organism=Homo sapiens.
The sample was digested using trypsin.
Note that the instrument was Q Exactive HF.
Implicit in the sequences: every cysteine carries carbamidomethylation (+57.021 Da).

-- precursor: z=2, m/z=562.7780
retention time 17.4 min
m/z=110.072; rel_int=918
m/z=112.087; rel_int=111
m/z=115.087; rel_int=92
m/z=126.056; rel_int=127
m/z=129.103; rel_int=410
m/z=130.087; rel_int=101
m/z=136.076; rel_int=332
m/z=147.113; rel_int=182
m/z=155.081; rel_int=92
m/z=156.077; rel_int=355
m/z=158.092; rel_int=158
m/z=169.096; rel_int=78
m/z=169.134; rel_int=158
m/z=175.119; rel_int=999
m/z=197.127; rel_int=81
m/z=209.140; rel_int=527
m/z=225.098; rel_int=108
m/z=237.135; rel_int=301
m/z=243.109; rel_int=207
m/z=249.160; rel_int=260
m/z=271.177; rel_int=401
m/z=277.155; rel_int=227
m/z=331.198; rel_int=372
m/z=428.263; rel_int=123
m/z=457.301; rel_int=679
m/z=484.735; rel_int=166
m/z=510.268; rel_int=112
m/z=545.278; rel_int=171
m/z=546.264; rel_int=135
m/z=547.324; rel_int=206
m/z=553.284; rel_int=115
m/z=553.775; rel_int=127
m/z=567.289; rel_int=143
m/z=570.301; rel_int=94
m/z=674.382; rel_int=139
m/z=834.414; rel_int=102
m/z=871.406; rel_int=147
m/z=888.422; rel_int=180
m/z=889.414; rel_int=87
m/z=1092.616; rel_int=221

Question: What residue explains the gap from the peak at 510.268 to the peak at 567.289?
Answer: Observed difference: 57.021. Matching residue: glycine (G). Residue mass: 57.021.

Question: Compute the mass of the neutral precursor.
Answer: From (m/z − 1.00728) × 2 we get 1123.541 Da.

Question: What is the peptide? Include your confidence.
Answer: HVSAYGPGLSH (99%)

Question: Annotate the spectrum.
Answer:
imm H	110.07
imm Y	136.08
y1	156.08
a2	209.14
y2-H2O	225.10
b2	237.14
y2	243.11
y5	510.27
precursor-H2O 2+	553.78
y6	567.29
y9	888.42

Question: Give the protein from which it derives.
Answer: Filamin-C (FLNC, Q14315), residues 1861 to 1871.

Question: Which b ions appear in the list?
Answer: b2.

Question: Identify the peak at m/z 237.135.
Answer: For m/z 237.135, the assignment is b2: the first 2 residues (HV), charge 1+.

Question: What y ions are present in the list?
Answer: y1, y2, y5, y6 and y9.